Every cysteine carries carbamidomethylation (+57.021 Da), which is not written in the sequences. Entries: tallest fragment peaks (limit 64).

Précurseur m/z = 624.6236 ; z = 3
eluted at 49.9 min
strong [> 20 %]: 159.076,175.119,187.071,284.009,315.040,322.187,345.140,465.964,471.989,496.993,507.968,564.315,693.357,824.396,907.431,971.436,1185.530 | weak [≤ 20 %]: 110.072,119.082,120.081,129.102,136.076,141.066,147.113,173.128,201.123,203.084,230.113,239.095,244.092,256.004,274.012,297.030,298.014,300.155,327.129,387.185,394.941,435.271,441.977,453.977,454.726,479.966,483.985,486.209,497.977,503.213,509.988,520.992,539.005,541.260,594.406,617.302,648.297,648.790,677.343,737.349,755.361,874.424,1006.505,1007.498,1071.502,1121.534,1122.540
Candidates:
1. GEISATQDVM[+15.9949]MEEIFR: 98%
Molecular formula: C78H126N20O29S2; Theoretical neutral mass: 1870.8441 Da; Mass error: +2.6 ppm; Matched intensity: 48%; Cleavages seen: 11 of 15; Source protein: Bleomycin hydrolase (BLMH, Q13867); Protein positions: 203-218; Neutral mass: 1870.849 Da
Interpreted peaks: 120.081 imm F; 159.076 a2; 175.119 y1; 187.071 b2; 300.155 b3; 322.187 y2; 327.129 internal TQD-H2O; 345.140 internal TQD; 387.185 b4; 435.271 y3; 503.213 internal MEEI; 541.260 b6-H2O; 564.315 y4; 648.297 y10-H2O^2; 648.790 y10-NH3^2; 693.357 y5; 824.396 y6; 907.431 y7-CH4SO; 971.436 y7; 1006.505 y8-CH4SO; 1121.534 y9-CH4SO; 1122.540 y9-CH4SO+i; 1185.530 y9

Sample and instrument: The sample originates from Homo sapiens. Protease: trypsin. Fragmented by HCD.